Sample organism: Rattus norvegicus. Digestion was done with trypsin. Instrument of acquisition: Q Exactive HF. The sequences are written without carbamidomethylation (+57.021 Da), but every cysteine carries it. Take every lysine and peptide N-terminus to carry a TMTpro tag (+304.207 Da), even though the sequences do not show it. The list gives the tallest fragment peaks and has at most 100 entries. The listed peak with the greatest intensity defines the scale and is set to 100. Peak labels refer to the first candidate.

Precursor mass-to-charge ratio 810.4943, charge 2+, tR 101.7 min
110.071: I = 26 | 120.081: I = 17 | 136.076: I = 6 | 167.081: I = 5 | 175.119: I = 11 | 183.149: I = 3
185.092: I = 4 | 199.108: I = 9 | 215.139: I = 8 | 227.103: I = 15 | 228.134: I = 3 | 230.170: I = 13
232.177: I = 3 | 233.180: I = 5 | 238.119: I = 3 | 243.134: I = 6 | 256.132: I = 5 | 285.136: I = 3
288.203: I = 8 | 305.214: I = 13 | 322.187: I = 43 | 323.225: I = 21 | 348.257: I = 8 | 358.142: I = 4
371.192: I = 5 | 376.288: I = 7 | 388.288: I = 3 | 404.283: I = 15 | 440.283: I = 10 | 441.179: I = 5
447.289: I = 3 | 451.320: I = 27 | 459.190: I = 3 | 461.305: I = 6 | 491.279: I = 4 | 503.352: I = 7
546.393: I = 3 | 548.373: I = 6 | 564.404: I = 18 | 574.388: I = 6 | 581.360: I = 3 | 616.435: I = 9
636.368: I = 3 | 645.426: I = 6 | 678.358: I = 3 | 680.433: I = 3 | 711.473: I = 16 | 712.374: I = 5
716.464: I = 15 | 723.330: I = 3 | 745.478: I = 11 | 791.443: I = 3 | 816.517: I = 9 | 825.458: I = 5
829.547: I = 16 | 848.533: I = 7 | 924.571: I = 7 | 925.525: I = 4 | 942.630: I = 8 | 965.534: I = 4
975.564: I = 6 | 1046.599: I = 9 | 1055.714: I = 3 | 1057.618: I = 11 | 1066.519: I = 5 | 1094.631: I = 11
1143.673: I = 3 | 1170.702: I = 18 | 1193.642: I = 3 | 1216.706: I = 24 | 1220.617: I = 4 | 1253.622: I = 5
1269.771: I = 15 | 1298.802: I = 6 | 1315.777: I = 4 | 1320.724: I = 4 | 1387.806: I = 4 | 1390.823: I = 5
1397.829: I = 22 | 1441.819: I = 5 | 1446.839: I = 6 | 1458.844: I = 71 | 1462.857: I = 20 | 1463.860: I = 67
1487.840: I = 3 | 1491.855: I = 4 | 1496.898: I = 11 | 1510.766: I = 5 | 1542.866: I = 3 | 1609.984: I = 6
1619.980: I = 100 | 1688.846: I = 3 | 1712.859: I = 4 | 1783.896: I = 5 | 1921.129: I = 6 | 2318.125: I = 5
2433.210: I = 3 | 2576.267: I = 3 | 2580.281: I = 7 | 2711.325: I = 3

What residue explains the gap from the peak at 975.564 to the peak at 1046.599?
Observed 71.035, residue mass 71.037, matched to alanine (A).

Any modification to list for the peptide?
The answer is no.

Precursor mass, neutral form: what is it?
1618.974 Da, where the mass equals 2 times (m/z − 1.00728).

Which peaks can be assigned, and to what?
175.119 is y1 +R, 322.187 is y2 +F, 678.358 is y5 +IQD, 791.443 is y6 +I, 975.564 is y8 +AL, 1046.599 is y9 +A, 1216.706 is y11 +GL, 404.283 is b1 +V, 461.305 is b2 +G, 574.388 is b3 +L, 645.426 is b4 +A, 716.464 is b5 +A, 829.547 is b6 +L, 942.630 is b7 +I, 1055.714 is b8 +I, 1298.802 is b10 +QD, 376.288 is a1, 546.393 is a3, 1619.980 is precursor, 120.081 is imm. F, 305.214 is tag ion

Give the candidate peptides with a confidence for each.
{"VGLAALIIQDFR": "very high"}

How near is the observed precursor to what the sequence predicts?
Against the calculated m/z of 810.4938, the error is +0.6 ppm.

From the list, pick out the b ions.
b1, b2, b3, b4, b5, b6, b7, b8 and b10.

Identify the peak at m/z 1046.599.
m/z 1046.599, ion y9, the last 9 residues (AALIIQDFR), charge 1+.